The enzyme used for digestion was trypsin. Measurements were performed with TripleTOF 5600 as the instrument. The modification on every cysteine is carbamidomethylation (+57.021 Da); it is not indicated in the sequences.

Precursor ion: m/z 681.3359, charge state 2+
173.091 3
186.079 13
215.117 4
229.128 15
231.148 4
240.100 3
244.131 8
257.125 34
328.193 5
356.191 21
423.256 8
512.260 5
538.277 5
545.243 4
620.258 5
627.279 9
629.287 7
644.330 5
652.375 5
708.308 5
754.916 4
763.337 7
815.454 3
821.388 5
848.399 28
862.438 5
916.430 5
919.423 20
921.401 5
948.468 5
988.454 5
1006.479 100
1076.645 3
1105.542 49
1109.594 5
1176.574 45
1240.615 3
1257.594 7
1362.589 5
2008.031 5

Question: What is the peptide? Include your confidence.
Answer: NAAVSAFYDYLK, secure

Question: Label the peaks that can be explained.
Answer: 186.08 (b2), 229.13 (a3), 240.10 (b3-NH3), 257.13 (b3), 328.19 (a4), 356.19 (b4), 423.26 (y3), 538.28 (y4), 848.40 (y6), 919.42 (y7), 921.40 (b9-H2O), 988.45 (y8-H2O), 1006.48 (y8), 1105.54 (y9), 1176.57 (y10)

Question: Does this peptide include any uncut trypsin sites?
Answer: None.

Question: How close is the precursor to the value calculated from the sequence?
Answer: The computed m/z is 681.3404; the error is therefore -6.7 ppm.

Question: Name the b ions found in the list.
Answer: b2, b3 and b4.